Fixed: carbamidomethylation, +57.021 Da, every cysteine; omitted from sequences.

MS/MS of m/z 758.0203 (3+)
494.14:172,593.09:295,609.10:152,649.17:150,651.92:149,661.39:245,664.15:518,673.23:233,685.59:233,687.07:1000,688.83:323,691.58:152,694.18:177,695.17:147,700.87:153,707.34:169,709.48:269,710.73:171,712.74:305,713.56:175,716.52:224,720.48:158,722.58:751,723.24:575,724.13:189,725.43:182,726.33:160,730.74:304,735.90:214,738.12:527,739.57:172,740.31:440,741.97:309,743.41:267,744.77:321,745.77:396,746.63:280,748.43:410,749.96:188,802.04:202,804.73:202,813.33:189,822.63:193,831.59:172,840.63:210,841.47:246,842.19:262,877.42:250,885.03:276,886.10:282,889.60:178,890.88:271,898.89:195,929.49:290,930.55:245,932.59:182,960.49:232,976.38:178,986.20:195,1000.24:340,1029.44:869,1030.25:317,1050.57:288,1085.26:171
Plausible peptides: not identified
Neutral mass: 2271.039 Da

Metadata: The digesting enzyme was trypsin. Tandem mass spectra were obtained by CID. Fragments were measured at unit resolution, so match them within 0.5 m/z.